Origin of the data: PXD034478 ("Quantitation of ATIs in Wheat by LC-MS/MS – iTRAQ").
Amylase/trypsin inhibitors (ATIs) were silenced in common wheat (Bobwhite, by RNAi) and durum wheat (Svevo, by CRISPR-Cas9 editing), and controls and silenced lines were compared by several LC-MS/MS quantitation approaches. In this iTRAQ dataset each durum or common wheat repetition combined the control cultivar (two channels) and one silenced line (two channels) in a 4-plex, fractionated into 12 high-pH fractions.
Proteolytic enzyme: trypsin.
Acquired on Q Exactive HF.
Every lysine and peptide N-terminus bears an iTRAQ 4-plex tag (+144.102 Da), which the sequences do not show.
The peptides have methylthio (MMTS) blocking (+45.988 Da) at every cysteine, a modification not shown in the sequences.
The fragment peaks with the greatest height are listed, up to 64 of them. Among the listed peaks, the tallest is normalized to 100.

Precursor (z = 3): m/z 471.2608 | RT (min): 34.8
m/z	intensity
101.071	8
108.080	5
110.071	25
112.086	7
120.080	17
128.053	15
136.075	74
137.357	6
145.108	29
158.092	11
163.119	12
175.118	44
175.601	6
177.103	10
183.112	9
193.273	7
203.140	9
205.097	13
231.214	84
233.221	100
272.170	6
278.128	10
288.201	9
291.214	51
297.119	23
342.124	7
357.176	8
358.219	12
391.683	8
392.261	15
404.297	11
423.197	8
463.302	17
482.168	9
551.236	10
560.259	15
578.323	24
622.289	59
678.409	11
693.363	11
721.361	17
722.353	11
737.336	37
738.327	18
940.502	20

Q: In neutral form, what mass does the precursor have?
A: 1410.761 Da; that is (m/z − 1.00728) times 3.

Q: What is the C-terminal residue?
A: Lysine [K].

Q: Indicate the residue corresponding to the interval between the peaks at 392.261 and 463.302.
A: The step is 71.041; alanine (A) has residue mass 71.037 and matches it.

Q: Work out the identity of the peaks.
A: y1 291.214; y2 392.261; y3 463.302; y4 578.323; b4 622.289; b5 721.361; a5 693.363; F immonium 120.080; cleaved tag 145.108

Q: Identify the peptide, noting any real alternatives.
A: {"FSENVLDATK": 0.99}

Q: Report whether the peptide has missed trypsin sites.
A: No site was missed.

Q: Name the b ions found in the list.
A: b4 and b5.